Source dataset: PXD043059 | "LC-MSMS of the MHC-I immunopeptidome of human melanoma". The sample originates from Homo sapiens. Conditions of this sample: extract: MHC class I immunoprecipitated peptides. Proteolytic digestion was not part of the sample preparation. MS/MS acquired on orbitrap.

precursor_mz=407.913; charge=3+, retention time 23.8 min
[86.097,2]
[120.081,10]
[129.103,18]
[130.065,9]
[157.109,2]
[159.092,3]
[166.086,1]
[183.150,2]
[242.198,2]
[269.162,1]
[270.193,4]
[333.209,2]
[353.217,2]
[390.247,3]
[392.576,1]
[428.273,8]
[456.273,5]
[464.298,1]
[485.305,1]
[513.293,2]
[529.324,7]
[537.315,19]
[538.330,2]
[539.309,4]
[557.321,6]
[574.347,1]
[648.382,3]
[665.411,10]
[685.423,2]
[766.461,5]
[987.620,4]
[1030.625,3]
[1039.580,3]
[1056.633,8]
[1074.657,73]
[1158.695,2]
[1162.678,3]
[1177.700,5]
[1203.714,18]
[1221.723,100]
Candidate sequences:
1. RIWTKKRSF | almost certain
Modified residues: none
Formula: C57H92N18O12
Calculated monoisotopic mass: 1220.7142 Da
Bonds covered: 6 of 8
Source protein: Protein PRR14L (PRR14L, Q5THK1)
Protein's organism: Homo sapiens
Measured neutral mass: 1220.717 Da
Stretches of unproven order: R1-I2, K6-R7
Peak labels: imm. L/I = 86.097, imm. F = 120.081, imm. W = 159.092, y1 = 166.086, a2 = 242.198, y4^2 = 269.162, b2 = 270.193, y5^2 = 333.209, a3 = 428.273, b3 = 456.273, b7^2 = 485.305, a4 = 529.324, y4 = 537.315, b4-H2O = 539.309, b4 = 557.321, y5-NH3 = 648.382, y5 = 665.411, b5 = 685.423, y6 = 766.461, precursor = 1221.723